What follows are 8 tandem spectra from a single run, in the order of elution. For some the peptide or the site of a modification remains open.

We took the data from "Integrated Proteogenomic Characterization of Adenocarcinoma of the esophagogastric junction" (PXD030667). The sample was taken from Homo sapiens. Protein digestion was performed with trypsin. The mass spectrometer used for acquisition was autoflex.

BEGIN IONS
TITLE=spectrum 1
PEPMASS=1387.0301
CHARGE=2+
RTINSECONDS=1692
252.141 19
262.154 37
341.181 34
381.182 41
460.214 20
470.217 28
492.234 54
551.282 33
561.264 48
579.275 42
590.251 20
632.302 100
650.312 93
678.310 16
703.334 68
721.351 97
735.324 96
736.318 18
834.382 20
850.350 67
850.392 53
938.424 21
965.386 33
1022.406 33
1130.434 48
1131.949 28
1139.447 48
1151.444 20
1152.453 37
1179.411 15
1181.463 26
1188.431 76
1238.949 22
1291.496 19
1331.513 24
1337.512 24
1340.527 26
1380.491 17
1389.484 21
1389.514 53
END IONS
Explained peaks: 262.154 (y2), 492.234 (y4), 678.310 (y6), 735.324 (y7), 850.350 (y8), 965.386 (y9), 1022.406 (y10), 1151.444 (y11), 1337.512 (y13), 1188.431 (y23++), 1238.949 (y24++), 1139.447 (y23-H3PO4++), 1179.411 (y23-H2O++), 381.182 (b4-NH3), 579.275 (b6-NH3), 650.312 (b7-NH3), 721.351 (b8-NH3), 850.392 (b9-NH3), 341.181 (PTAA internal)
Call: QPATPTAAESS(ph)EGEGEEGDDGGETESR (0.60); else QPATPTAAES(ph)SEGEGEEGDDGGETESR (0.25)

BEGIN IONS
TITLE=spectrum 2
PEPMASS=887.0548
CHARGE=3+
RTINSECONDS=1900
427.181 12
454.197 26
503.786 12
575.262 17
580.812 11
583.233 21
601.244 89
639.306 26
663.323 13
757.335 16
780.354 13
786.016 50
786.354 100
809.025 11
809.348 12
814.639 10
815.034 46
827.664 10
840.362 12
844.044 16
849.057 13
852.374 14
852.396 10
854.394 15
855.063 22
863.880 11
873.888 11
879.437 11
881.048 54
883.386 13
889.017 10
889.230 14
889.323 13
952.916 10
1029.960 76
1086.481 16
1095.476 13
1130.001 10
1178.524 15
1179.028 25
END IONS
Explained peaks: 873.888 (y14++), 1029.960 (y17++), 1130.001 (y19++), 1178.524 (y20++), 786.016 (y20+++), 815.034 (y21+++), 844.044 (y22+++), 601.244 (b6), 454.197 (b5-H2O), 583.233 (b6-H2O), 854.394 (precursor-H3PO4+++), 881.048 (precursor-H2O+++), 786.354 (y20+++ iso1), 1179.028 (y20++ iso1)
Call: ESSPAEPSQAGAYDRLS(ph)PHHWEK (0.40); else ESSPAEPSQAGAY(ph)DRLSPHHWEK (0.15)

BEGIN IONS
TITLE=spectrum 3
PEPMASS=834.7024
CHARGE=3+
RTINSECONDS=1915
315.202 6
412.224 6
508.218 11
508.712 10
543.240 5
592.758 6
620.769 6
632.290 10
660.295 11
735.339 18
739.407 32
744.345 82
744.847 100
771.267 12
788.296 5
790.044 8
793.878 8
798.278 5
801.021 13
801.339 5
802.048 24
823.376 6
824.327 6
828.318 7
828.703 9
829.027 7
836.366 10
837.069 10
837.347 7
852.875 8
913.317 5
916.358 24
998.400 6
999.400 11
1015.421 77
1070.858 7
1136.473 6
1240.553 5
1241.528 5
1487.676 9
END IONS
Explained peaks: 739.407 (y7), 660.295 (y13++), 1487.676 (y15), 744.345 (y15++), 793.878 (y16++), 788.296 (b7), 916.358 (b8), 1015.421 (b9), 735.339 (y15-H2O++), 771.267 (b7-NH3), 998.400 (b9-NH3), 802.048 (precursor-H3PO4+++), 828.703 (precursor-H2O+++), 829.027 (precursor-NH3+++), 744.847 (y15++ iso1)
Call: QENC(cam)GAQQVPAGPGTST(ph)PPSSPVR (0.55); else QENC(cam)GAQQVPAGPGTS(ph)TPPSSPVR (0.25); else QENC(cam)GAQQVPAGPGT(ph)STPPSSPVR (0.05)

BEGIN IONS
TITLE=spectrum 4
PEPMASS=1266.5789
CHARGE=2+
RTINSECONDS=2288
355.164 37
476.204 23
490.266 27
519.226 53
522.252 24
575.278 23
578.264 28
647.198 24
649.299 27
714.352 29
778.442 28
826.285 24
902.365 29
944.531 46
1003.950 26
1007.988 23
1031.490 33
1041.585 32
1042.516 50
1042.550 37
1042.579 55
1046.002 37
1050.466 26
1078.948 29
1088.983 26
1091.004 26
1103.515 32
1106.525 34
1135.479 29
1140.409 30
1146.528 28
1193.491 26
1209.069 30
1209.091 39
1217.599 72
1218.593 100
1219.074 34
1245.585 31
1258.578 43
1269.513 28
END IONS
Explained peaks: 944.531 (y9), 1041.585 (y10), 519.226 (b5-H2O), 1078.948 (b20-NH3++), 1135.479 (b21-NH3++), 1217.599 (precursor-H3PO4++)
Call: HSQPSPEPHS(ph)PTEPPAWGSSIVK (0.35); else HSQPS(ph)PEPHSPTEPPAWGSSIVK (0.20); else S(ph)IPLKMC(cam)YVTRSMALADPENR (0.15)

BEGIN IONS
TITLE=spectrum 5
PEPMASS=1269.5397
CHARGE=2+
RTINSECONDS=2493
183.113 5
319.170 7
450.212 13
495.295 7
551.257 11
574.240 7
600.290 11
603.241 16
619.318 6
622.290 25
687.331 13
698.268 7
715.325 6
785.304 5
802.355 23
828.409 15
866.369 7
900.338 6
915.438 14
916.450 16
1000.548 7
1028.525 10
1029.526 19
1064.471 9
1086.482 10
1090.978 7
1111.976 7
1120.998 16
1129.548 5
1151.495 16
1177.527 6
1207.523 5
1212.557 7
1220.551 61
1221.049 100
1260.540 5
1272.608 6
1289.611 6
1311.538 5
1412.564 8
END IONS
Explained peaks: 319.170 (y3), 450.212 (y4), 551.257 (y5), 622.290 (y6), 866.369 (y8), 1064.471 (y10), 1151.495 (y11), 1311.538 (y12), 1412.564 (y13), 698.268 (b6), 785.304 (b7), 900.338 (b8), 1120.998 (y21-NH3++), 1177.527 (y22-NH3++), 183.113 (b2-H3PO4), 600.290 (b6-H3PO4), 687.331 (b7-H3PO4), 802.355 (b8-H3PO4), 915.438 (b9-H3PO4), 1028.525 (b10-H3PO4), 1289.611 (b12-H3PO4), 1220.551 (precursor-H3PO4++), 1260.540 (precursor-H2O++), 1221.049 (precursor-H3PO4++ iso1)
Call: S(ph)LSKSDSDLLTC(cam)SPTEDATMGSR (0.40); else SLS(ph)KSDSDLLTC(cam)SPTEDATMGSR (0.30); else SLSKS(ph)DSDLLTC(cam)SPTEDATMGSR (0.20); else SLSKSDS(ph)DLLTC(cam)SPTEDATMGSR (0.05)

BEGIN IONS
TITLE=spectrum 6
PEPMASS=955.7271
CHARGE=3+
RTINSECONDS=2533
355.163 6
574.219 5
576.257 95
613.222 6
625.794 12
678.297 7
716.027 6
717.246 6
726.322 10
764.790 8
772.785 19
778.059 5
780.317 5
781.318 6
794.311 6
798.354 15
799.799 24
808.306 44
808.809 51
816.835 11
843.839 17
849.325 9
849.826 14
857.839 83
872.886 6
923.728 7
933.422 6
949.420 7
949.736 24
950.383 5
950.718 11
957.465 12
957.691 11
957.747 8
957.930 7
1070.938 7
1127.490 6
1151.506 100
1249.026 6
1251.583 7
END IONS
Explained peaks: 613.222 (y5), 726.322 (y6), 1151.506 (y10), 576.257 (y10++), 625.794 (y11++), 772.785 (b13++), 808.306 (b14++), 857.839 (b15++), 780.317 (y7-NH3), 799.799 (b14-NH3++), 849.325 (b15-NH3++), 949.736 (precursor-H2O+++), 808.809 (b14++ iso1), 849.826 (b15-NH3++ iso1)
Call: QENSNAC(cam)HEMDDIAVPQEALSSS(ph)PR (0.35); else QENSNAC(cam)HEMDDIAVPQEALSS(ph)SPR (0.10); else QENSNAC(cam)HEMDDIAVPQEALS(ph)SSPR (0.10)

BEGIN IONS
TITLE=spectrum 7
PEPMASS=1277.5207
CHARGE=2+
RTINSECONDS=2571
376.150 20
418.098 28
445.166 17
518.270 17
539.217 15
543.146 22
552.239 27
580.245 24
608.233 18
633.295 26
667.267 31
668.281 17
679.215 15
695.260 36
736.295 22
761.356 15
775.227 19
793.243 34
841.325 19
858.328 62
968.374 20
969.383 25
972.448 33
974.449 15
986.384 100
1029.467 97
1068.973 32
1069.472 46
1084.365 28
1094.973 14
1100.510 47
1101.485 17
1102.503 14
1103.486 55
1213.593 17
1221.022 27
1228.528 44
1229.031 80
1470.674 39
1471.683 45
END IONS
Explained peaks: 518.270 (y4), 633.295 (y5), 761.356 (y6), 972.448 (y8), 1029.467 (y9), 1100.510 (y10), 1213.593 (y11), 1470.674 (y13), 1068.973 (y18++), 418.098 (b3), 793.243 (b6), 1084.365 (b8), 1103.486 (y19-H3PO4++), 580.245 (b5-H3PO4), 695.260 (b6-H3PO4), 775.227 (b6-H2O), 858.328 (b7-H3PO4), 986.384 (b8-H3PO4), 1228.528 (precursor-H3PO4++), 376.150 (PYD internal), 543.146 (S(ph)PYD internal), 667.267 (PYDYQ internal), 1069.472 (y18++ iso1), 1229.031 (precursor-H3PO4++ iso1), 1471.683 (y13 iso1)
Call: SYS(ph)PYDYQPC(cam)LAGPNQDFHSK (0.98)
Modified residues: phosphorylation on S3 and carbamidomethylation on C10; Intensity explained: 78%

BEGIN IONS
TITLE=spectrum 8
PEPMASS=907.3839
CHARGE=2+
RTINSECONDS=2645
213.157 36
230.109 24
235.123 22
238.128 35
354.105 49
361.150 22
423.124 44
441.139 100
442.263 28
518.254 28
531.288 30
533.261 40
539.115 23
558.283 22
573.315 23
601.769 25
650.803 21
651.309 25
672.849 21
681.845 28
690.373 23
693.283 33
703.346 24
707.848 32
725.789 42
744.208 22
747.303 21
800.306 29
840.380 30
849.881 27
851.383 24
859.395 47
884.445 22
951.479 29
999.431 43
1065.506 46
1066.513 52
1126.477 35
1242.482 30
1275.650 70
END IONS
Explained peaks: 539.115 (y4), 213.157 (b2), 442.263 (b4), 573.315 (b5), 951.479 (b9), 1065.506 (b10), 533.261 (b10++), 1275.650 (b12), 681.845 (b13++), 354.105 (y3-H3PO4), 441.139 (y4-H3PO4), 999.431 (y9-H3PO4), 672.849 (b13-H2O++), 1066.513 (b10 iso1)
Call: VLTQMGSPHNPISS(ph)VS(ph) (0.60); else VLTQMGSPHNPIS(ph)S(ph)VS (0.35)